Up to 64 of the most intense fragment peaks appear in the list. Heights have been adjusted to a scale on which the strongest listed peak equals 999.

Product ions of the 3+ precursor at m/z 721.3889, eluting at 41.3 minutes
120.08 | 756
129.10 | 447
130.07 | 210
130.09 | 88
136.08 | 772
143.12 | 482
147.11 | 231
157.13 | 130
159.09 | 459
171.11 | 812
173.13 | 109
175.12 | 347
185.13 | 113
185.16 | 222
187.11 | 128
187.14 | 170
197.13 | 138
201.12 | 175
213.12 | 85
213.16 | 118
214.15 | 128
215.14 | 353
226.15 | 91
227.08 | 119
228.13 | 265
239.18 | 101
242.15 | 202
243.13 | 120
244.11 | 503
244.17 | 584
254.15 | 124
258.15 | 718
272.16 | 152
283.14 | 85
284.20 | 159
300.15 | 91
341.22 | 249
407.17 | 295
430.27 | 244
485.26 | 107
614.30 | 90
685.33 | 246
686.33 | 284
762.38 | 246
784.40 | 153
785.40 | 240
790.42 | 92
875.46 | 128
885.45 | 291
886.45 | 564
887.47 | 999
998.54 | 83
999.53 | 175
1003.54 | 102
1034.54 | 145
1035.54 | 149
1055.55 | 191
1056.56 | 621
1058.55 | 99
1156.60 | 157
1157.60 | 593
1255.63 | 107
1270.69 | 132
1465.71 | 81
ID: SGLVQLVFAEDKIGADQFPK
Assignment confidence: very likely
PTMs: none | Chemical formula: C99H156N24O30 | Mass error: +1.4 ppm | Share of listed intensity explained: 29% | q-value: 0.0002 | Precursor neutral mass: 2161.145 Da
Ion assignments:
ion	m/z
imm(F)	120.08
y1-18	129.10
y1-17	130.09
y1	147.11
y2-18	226.15
internal IGA	242.15
y2	244.17
b3	258.15
internal LVQ	341.22
y7	762.38
y8	875.46
b17^2+	886.45
b19-18^2+	999.53
y9	1003.54
b12-17	1270.69
y13	1465.71
Likely co-fragmented peptide: VALTGLTVAEYFR/2 at m/z 720.40, with b2 171.11, y1 175.12, b3 284.20, y5 685.33, y6 784.40, y7 885.45, y9 1055.55, y10 1156.60

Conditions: Enzymatic digestion was performed using trypsin. These are HCD spectra acquired on Q Exactive HF.